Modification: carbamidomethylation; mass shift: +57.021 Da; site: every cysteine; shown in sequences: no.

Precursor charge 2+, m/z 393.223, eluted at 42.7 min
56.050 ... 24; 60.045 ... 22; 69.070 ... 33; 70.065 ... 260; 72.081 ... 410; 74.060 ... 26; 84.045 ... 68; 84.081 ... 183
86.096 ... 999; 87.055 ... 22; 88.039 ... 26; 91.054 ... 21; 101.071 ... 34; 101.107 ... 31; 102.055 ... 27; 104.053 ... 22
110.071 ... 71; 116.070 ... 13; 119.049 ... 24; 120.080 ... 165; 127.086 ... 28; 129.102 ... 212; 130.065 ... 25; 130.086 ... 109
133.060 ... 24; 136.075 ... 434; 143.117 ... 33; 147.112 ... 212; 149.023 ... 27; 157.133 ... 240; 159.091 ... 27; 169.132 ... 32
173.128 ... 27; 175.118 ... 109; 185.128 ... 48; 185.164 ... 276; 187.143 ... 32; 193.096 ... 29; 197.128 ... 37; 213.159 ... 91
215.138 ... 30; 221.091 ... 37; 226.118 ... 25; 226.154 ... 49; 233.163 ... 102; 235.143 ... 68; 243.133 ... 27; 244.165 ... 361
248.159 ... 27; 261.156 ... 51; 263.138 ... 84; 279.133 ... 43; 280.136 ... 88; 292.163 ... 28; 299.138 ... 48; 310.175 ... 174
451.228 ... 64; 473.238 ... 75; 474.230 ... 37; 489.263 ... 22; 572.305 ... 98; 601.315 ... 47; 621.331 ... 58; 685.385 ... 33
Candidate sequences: {"ALEIDPK": "70%", "other": "30%"}
Measured neutral mass: 784.431 Da
Fragment annotation: immonium L/I at 86.096, y2 at 244.165, immonium P at 70.065, a2 at 157.133, y1-H2O at 129.102, y1 at 147.112, immonium K-NH3 at 84.081, y1-NH3 at 130.086, immonium E-H2O at 84.045, b6-H2O at 621.331, y2-H2O at 226.154, b2 at 185.128, y5 at 601.315, immonium K at 101.107, y5-H2O(2+) at 292.163, immonium E at 102.055, immonium D at 88.039

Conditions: The sample was taken from Mytilus edulis. Conditions of this sample: material: digestive gland mitochondria; extract: phosphoprotein enrichment; treatment: normoxic control. The peptides result from digestion with trypsin. Instrument of acquisition: Q Exactive.